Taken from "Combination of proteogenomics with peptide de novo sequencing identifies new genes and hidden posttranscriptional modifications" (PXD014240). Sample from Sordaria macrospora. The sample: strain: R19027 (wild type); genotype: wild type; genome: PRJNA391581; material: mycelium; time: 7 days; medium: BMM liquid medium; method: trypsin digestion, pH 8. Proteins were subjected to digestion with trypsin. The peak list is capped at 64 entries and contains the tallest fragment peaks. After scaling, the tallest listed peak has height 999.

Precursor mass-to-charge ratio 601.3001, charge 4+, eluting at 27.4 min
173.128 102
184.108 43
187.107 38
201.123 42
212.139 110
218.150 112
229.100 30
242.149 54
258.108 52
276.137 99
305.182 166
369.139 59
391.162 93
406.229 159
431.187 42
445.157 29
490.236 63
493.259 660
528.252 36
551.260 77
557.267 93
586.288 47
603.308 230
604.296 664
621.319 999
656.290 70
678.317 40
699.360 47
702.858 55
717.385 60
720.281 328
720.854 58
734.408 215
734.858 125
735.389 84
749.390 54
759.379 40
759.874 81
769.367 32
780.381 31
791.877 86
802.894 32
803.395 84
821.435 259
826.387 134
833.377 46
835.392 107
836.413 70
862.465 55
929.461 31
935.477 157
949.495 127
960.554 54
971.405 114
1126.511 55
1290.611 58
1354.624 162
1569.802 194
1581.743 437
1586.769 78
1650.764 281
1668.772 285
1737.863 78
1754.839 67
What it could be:
1. M[Oxidation]KDVDDIHRPMLNSLQSTSAK (0.99)
Modifications: oxidation on M1; Error: -0.7 ppm; Matched intensity: 73%; Backbone bonds with an ion: 15 of 20; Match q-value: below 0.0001; Order not fixed by the main ion series: M1-K2, H8-R9, P10-M11, A20-K21
Ion assignments: y2-NH3 = 201.123, b2-CH4SO = 212.139, y2 = 218.150, int PM = 229.100, int LQ = 242.149, b2 = 276.137, y3 = 305.182, b3 = 391.162, y4 = 406.229, int DVDD = 445.157, b4 = 490.236, y5 = 493.259, y6-H2O = 603.308, y6-NH3 = 604.296, y6 = 621.319, b6-CH4SO = 656.290, y7-NH3 = 717.385, b6 = 720.281, y7 = 734.408, b7-CH4SO = 769.367, y8 = 821.435, b14-NH3^2+ = 826.387, b7 = 833.377, y9 = 935.477, b9 = 1126.511, b11 = 1354.624, y14 = 1569.802, b13 = 1581.743, b14-H2O = 1650.764, b14 = 1668.772